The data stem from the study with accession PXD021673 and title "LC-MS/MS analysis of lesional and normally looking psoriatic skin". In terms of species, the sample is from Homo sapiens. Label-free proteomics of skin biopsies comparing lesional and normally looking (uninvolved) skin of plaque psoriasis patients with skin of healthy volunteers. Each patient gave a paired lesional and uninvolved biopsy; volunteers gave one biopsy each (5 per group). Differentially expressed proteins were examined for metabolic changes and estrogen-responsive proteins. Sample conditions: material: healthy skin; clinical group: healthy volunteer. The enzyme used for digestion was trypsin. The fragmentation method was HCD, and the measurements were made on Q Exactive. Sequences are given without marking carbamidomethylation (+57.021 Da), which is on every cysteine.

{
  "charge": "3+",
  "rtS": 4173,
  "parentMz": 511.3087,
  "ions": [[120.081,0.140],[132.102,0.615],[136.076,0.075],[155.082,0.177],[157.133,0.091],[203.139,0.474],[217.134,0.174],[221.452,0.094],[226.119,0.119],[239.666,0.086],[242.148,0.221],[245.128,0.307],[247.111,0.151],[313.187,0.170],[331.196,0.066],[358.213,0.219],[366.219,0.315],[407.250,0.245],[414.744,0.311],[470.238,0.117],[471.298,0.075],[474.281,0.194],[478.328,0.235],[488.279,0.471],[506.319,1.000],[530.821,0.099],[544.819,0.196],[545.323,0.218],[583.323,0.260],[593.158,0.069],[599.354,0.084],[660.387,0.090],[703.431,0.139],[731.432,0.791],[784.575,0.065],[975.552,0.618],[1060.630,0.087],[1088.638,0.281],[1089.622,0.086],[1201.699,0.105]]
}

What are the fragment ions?
132.10 [y1 +L], 203.14 [y2 +A], 331.20 [y3 +Q], 407.25 [b3 +RHL], 506.32 [b4 +V], 660.39 [b6 +PG], 731.43 [b7 +A], 366.22 [b7 2+], 414.74 [b8 2+ +P], 975.55 [b9 +F], 488.28 [b9 2+], 1088.64 [b10 +L], 544.82 [b10 2+], 313.19 [y3-H2O], 703.43 [a7], 155.08 [internal PG], 217.13 [internal PF-CO], 226.12 [internal PGA], 242.15 [internal LQ], 245.13 [internal PF], 358.21 [internal PFL], 470.24 [internal PGAPF], 471.30 [internal PFLL], 583.32 [internal PGAPFL], 599.35 [internal PFLLQ], 120.08 [imm. F], 545.32 [b10 2+ iso1]

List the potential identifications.
RHLVPGAPFLLQAL
Confidence: 0.99
Could also be: -

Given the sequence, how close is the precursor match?
Compared with the calculated m/z (511.3084), the error amounts to +0.5 ppm.